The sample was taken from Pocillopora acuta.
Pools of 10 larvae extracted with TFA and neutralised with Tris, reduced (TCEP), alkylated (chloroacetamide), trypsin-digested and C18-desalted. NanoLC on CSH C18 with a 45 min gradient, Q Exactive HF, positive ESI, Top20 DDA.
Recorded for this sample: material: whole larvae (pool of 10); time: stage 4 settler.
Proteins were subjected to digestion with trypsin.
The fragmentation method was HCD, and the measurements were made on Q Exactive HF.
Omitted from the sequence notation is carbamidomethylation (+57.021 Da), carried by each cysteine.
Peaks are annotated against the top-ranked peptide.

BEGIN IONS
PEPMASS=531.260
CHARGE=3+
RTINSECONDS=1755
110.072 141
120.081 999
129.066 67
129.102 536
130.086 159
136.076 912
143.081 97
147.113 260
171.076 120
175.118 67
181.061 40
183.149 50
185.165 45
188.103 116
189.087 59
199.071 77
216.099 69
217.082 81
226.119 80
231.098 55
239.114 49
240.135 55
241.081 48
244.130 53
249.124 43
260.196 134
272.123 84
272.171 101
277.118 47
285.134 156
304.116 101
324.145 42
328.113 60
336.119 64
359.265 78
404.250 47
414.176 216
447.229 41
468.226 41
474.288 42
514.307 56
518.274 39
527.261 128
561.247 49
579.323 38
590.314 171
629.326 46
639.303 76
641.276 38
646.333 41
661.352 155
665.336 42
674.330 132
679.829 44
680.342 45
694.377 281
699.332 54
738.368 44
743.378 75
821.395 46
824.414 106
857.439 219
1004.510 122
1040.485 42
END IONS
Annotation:
mz,ion
120.081,F immonium
129.102,y1-H2O
130.086,y1-NH3
136.076,Y immonium
147.113,y1
188.103,a2
199.071,b2-NH3
216.099,b2
231.098,int. TE
244.130,int. DK
260.196,y2
272.123,int. GDV
328.113,b3-NH3
336.119,int. YGD
359.265,y3
474.288,y4
679.829,y11-H2O++
694.377,y6
857.439,y7
1004.510,y8
Candidate sequences:
1) NTEDKFYYGDVLK (confidence 99%)
Modified residues: none
Elemental formula: C73H106N16O24
Share of listed intensity explained: 57%
Bonds covered: 8 of 12
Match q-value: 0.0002
Protein: AB hydrolase-1 domain-containing protein (pdam_00011202, A0A3M6TSH4)
Residues: 256-268
Observed mass: 1590.758 Da
Looks chimeric with: HWPFAVINDGGRPK (3+, m/z 531.95): b2 324.145, y5 514.307, b5 639.303, b6 738.368, y7 743.378